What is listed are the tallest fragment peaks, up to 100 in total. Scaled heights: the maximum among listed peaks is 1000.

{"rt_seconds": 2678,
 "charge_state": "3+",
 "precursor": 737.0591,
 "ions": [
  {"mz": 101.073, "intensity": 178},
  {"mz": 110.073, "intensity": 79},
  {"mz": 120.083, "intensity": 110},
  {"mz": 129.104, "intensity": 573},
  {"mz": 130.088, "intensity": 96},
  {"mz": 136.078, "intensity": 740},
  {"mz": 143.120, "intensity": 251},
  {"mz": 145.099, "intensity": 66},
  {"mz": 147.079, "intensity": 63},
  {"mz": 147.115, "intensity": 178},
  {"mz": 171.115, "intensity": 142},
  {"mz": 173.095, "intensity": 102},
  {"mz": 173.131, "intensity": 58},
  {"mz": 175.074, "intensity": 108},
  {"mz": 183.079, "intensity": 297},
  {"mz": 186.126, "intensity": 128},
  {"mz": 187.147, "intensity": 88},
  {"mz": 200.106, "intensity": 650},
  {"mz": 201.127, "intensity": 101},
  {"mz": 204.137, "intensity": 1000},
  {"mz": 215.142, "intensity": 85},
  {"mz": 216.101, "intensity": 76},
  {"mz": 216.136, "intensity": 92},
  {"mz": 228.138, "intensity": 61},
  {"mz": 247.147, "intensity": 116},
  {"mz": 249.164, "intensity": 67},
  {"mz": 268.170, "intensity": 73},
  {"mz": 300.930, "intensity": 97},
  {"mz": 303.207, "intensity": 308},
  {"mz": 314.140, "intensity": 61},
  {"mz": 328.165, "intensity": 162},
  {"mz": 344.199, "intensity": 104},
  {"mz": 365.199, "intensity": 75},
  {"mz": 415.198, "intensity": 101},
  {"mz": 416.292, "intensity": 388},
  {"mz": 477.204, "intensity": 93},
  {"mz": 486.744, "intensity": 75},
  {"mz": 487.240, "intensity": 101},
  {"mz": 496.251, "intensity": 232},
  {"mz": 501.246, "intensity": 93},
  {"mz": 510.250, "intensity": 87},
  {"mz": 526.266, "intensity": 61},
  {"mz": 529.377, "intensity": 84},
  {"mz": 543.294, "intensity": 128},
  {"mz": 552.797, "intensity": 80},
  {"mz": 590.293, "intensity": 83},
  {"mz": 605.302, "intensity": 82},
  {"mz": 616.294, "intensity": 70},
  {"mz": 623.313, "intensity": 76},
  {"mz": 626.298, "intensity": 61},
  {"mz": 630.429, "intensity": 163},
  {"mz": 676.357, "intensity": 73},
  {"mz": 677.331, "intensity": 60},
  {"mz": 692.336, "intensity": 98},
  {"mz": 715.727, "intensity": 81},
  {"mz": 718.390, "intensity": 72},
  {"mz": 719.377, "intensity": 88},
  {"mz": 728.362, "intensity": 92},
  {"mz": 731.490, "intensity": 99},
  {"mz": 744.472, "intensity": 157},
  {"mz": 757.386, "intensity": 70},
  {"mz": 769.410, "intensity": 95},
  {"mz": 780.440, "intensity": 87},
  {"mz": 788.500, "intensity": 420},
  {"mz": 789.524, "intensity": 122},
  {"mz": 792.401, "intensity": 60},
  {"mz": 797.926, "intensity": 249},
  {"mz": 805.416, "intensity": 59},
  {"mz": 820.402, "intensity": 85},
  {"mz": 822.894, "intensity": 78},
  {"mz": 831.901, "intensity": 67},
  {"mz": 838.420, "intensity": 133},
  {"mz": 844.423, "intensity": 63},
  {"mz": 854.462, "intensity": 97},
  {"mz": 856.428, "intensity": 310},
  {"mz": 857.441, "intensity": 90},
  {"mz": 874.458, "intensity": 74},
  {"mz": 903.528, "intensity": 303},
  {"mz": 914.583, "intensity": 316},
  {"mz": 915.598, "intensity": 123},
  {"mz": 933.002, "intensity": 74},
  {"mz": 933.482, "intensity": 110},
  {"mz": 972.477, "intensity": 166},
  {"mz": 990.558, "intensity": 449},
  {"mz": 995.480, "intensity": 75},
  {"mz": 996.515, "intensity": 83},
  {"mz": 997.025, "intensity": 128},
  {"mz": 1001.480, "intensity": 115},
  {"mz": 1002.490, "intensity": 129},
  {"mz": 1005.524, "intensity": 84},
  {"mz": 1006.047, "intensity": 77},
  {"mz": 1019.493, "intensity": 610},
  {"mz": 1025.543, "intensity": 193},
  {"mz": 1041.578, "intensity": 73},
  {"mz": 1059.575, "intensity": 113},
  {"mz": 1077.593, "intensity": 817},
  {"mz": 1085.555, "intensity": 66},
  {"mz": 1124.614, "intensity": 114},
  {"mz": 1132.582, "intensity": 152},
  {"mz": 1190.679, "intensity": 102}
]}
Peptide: AQQSKPDTYLSSDGTTILVGK, 0.99
Calculated mass: 2208.1274 Da; Backbone bonds with an ion: 16 of 20; Protein match: Rqc2 homolog RqcH (rqcH, A0AAW9JNA7); Observed mass: 2208.155 Da; Stretches of unproven order: A1-Q2, P6-T8, G14-T15
Ion assignments:
* 101.073 = immonium Q
* 129.104 = y1-H2O
* 130.088 = y1-NH3
* 136.078 = immonium Y
* 147.079 = internal SS-CO
* 147.115 = y1
* 173.131 = internal LS-CO
* 175.074 = internal SS
* 183.079 = b2-NH3
* 186.126 = y2-H2O
* 187.147 = internal TI-CO
* 200.106 = b2
* 201.127 = internal LS
* 204.137 = y2
* 215.142 = internal TI
* 216.101 = internal QS
* 216.136 = internal SK
* 303.207 = y3
* 314.140 = internal PDT
* 328.165 = b3
* 344.199 = internal QSK
* 415.198 = b4
* 416.292 = y4
* 477.204 = internal PDTY
* 501.246 = b9-H2O++
* 510.250 = b9++
* 526.266 = b5-NH3
* 529.377 = y5
* 543.294 = b5
* 590.293 = internal PDTYL
* 630.429 = y6
* 788.500 = y8
* 831.901 = b16-H2O++
* 838.420 = b8-H2O
* 856.428 = b8
* 903.528 = y9
* 933.002 = y18-NH3++
* 990.558 = y10
* 997.025 = y19-NH3++
* 1001.480 = b9-H2O
* 1002.490 = b9-H2O 13C
* 1019.493 = b9
* 1059.575 = y11-H2O
* 1077.593 = y11
* 1132.582 = b10
* 1190.679 = y12

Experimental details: Experimental condition: material: bacterial cells; medium: meat simulation medium; time: exponential growth phase. Protease: trypsin. Mass spectrometer: Q Exactive HF-X. Fragmentation method: HCD.